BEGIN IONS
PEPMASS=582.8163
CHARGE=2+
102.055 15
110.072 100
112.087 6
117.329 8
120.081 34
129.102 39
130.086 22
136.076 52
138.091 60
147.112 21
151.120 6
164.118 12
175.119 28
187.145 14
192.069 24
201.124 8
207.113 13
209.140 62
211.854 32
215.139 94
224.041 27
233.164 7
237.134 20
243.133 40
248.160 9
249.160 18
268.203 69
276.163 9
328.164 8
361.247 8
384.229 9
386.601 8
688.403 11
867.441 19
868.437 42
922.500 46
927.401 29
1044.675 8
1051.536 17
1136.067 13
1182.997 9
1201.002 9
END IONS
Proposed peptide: IESFAQQITK
Reliability: very high
Competing matches: -
Modified residues: none | Precursor mass error: -0.5 ppm | Explained intensity: 33% | Backbone bonds with an ion: 6 of 9 | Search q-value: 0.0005 | Protein: Putative toxin YopC (yopC, O31935) | Position in protein: 131-140 | Species: Bacillus subtilis
What each peak is: 215.139 a2, 922.500 y8, 243.133 b2, 129.102 y1-H2O, 120.081 immonium F, 130.086 y1-NH3, 147.112 y1, 1051.536 y9, 102.055 immonium E, 688.403 y6, 248.160 y2, 328.164 internal AQQ, 361.247 y3

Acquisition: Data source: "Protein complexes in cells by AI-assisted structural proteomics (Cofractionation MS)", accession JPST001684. The biological source of the sample is Bacillus subtilis subsp. subtilis str. 168. The sample: strain: 168. Proteolytic enzyme: trypsin. Data acquired on Q Exactive.